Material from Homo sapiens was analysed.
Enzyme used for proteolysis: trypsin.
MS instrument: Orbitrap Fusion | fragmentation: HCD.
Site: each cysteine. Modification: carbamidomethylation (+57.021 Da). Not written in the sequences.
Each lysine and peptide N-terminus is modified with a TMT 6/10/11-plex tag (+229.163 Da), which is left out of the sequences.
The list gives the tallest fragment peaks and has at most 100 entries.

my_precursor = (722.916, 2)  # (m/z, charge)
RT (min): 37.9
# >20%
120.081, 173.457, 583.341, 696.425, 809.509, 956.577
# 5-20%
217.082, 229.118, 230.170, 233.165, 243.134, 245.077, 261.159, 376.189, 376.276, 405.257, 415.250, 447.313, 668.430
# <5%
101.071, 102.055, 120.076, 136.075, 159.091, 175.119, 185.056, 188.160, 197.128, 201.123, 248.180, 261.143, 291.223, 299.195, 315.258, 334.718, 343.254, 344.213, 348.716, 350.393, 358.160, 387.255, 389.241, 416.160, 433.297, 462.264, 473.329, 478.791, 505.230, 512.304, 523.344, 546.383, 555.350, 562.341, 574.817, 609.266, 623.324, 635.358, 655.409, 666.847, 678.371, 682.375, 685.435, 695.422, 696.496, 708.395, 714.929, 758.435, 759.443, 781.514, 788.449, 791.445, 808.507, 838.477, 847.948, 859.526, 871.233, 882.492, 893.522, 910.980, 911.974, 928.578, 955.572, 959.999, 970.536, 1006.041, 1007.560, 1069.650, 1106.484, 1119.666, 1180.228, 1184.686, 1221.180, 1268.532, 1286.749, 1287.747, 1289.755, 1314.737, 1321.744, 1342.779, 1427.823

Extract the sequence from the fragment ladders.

The precursor appears at m/z 722.916 with charge 2+; its neutral mass is 1443.817 Da.

Take a proton (1.007) as the start and read the b series from the N-terminus:
b1 344.213: +343.206 = N with the terminal +229.16
b2 415.250: +71.037 = A
b3 512.304: +97.054 = P
b4 583.341: +71.037 = A
b5 696.425: +113.084 = L/I
b6 809.509: +113.084 = L/I
b7 956.577: +147.068 = F
b9 1184.686: +228.109 = a gap (could be D + L/I, or E + V, or M + P, in either order)
Whole peptide (MH+, less water) minus the last b ion: 242.13 = a gap (could be E + L/I, in either order)

Putting the steps together: NAPALLF<228.109><242.13>. This is not a full sequence. Each L may be isoleucine.

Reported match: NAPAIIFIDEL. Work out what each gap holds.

The gap of 228.109 is ID, calculated 228.111.
The gap of 242.13 is EL, calculated 242.127.
The peptide's calculated mass is 1443.818 Da.

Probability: 0.85
Not ruled out: NAPAIIFIDEI - 0.15
Matched peaks, assuming the first: [(102.055, "E immonium"), (120.081, "F immonium"), (201.123, "internal ID-CO"), (217.082, "internal DE-CO"), (229.118, "internal ID"), (230.170, "intact tag"), (233.165, "internal IF-CO"), (243.134, "y2-H2O"), (245.077, "internal DE"), (261.143, "y2"), (261.159, "internal IF"), (344.213, "b1"), (358.160, "y3-H2O"), (376.189, "internal FID"), (387.255, "a2"), (415.250, "b2"), (505.230, "internal FIDE"), (512.304, "b3"), (555.350, "a4"), (583.341, "b4"), (668.430, "a5"), (696.425, "b5"), (781.514, "a6"), (809.509, "b6"), (928.578, "a7"), (956.577, "b7"), (1184.686, "b9")]